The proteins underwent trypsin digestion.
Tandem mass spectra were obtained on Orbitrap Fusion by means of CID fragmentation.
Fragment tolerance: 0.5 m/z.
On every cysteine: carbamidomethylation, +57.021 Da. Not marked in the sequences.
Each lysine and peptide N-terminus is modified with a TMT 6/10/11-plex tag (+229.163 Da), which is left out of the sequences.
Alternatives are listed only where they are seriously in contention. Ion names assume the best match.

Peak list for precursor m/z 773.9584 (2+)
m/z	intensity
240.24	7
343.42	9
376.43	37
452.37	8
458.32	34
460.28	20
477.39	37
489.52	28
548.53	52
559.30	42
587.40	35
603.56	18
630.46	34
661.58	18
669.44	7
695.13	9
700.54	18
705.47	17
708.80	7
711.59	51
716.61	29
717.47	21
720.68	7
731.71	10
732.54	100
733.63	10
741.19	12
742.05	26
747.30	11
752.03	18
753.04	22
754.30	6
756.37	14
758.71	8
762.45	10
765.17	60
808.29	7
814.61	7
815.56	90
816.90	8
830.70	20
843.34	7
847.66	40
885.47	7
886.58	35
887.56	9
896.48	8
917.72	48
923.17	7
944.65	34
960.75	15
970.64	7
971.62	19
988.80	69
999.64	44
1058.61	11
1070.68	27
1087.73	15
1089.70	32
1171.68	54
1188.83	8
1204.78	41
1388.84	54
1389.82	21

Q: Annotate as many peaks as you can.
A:
b1 343.42
y1 376.43
b2 458.32
y2-17 460.28
y2 477.39
y3 548.53
a3 559.30
b3 587.40
y4 661.58
b4 700.54
y5 732.54
y5+i 733.63
precursor-18^2 765.17
b5 815.56
y6 847.66
b6 886.58
b6+i 887.56
y7 960.75
a7 971.62
b7 999.64
b8 1070.68
y8 1089.70
b9 1171.68
y9 1204.78

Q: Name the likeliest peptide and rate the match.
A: {"IDEIDAIATK": 0.99}

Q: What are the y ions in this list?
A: y1, y2, y3, y4, y5, y6, y7, y8 and y9.

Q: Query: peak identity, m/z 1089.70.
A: Peak at m/z 1089.70, assigned y8: the last 8 residues (EIDAIATK), charge 1+.

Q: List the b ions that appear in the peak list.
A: b1, b2, b3, b4, b5, b6, b7, b8 and b9.

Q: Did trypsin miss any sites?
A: The peptide contains none.